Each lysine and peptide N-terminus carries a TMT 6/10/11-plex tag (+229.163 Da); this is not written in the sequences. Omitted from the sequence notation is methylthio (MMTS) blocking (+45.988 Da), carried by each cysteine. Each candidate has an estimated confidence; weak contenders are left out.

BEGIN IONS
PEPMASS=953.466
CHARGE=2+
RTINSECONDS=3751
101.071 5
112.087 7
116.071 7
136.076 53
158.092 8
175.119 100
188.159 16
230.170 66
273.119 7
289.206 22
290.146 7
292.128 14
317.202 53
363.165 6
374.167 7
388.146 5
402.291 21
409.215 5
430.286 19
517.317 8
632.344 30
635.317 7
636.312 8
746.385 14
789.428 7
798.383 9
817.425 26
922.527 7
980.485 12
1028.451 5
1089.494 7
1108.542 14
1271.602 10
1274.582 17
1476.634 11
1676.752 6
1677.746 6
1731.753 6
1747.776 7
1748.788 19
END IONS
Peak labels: {"y1": 175.119, "y2": 290.146, "y5": 635.317, "y6": 798.383, "y8": 1089.494, "y10": 1274.582, "y12": 1476.634, "b1": 317.202, "b2": 430.286, "b3": 517.317, "b4": 632.344, "b5": 746.385, "b6": 817.425, "b7": 980.485, "b8": 1108.542, "b9": 1271.602, "y1-17": 158.092, "y2-17": 273.119, "y3-17": 374.167, "a1": 289.206, "a2": 402.291, "a6": 789.428, "internal-YQ": 292.128, "internal-AYQ": 363.165, "internal-SDNA": 388.146, "imm Q": 101.071, "imm R-17": 112.087, "imm Y": 136.076, "intact tag": 230.170}
Proposed peptide: SISDNAYQYMLTDR (very high)
Modifications: only the fixed ones | Formula: C79[13C]4H129N20[15N]O28S | Matched intensity: 86% | Backbone bonds with an ion: 11 of 13 | Taxon: Oryctolagus cuniculus | Measured neutral mass: 1904.917 Da | Termini: one end was not made by the enzyme

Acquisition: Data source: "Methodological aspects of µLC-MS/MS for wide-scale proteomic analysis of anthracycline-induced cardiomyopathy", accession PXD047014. Source organism: Oryctolagus cuniculus. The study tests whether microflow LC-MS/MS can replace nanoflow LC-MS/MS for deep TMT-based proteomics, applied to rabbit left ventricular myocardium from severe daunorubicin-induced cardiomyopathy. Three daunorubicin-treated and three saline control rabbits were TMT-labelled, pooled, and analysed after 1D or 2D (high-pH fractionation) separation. Experimental condition: strain: New Zealand White; material: left ventricular myocardium; tmt channels: daunorubicin-treated and saline control, 3 animals each. Digested with trypsin. MS2 spectra: HCD, acquired on Q Exactive.